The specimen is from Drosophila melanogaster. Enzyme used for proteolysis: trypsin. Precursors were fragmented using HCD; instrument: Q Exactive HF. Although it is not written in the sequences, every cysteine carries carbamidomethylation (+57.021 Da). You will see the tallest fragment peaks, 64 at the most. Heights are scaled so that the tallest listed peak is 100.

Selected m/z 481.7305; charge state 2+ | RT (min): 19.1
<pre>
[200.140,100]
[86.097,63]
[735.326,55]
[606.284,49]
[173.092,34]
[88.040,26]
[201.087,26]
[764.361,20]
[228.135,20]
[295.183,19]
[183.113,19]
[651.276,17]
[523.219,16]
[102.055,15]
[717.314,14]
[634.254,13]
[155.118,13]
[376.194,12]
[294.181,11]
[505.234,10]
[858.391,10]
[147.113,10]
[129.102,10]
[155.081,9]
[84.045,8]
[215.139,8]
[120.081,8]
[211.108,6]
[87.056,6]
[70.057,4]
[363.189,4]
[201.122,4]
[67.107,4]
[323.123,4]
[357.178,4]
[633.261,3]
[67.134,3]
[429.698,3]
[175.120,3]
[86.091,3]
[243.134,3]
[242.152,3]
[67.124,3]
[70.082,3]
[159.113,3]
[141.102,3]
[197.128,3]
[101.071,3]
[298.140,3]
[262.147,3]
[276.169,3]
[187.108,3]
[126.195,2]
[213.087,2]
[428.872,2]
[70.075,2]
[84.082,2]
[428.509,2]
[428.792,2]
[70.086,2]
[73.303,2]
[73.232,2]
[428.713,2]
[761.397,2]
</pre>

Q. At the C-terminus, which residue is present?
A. R = arginine.

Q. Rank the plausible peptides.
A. NLETENSR
Probability correct: 99%
Also possible: none found

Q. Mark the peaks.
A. imm. E-H2O at 84.045, imm. L/I at 86.097, a1 at 87.056, imm. E at 102.055, y1 at 175.120, a2 at 200.140, b2-NH3 at 211.108, int LE-CO at 215.139, b2 at 228.135, int LE at 243.134, y2 at 262.147, b3 at 357.178, y3 at 376.194, y4 at 505.234, y5 at 606.284, y6-H2O at 717.314, y6 at 735.326
Another precursor seems to contribute: AEIQCTDK (2+, m/z 482.72): y1 at 147.113, b2 at 201.087, y3 at 363.189, y4 at 523.219, y5 at 651.276, y6 at 764.361